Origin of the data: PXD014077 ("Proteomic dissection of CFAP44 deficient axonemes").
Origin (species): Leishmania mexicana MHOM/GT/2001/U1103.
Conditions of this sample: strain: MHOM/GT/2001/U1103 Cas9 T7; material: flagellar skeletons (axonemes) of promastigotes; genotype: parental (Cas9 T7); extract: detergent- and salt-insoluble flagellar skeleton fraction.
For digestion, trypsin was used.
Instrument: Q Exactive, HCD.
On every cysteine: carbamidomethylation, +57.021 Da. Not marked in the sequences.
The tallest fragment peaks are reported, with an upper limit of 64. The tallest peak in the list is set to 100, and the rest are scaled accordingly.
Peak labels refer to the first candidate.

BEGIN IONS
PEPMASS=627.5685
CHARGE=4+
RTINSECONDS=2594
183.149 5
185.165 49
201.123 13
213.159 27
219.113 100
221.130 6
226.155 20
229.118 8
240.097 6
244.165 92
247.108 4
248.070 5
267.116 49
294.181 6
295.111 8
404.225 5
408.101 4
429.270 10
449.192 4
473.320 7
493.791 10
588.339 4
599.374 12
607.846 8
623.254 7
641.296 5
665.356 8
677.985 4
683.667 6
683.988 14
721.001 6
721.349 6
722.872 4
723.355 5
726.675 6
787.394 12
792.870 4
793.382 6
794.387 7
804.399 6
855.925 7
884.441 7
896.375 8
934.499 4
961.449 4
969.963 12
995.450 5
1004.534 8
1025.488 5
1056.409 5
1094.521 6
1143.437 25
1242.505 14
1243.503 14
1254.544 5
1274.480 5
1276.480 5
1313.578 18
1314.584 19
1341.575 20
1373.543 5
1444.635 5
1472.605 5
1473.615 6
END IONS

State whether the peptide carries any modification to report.
Nope.

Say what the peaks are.
y4 = 473.32; y7++ +IRD = 429.27; y8++ +E = 493.79; y10++ +ID = 607.85; y11++ +D = 665.36; y12++ +D = 722.87; y13++ +E = 787.39; y14++ +H = 855.93; y15++ +G = 884.44; y17++ +GN = 969.96; b2 +VL = 213.16; y17-NH3++ = 961.45; y18-NH3++ = 1025.49; a2 = 185.17

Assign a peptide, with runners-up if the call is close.
1. VLVEQGNGHEDDIDEIRDRLGK (0.99)

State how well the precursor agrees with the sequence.
A theoretical m/z of 627.5676 puts the error at +1.5 ppm.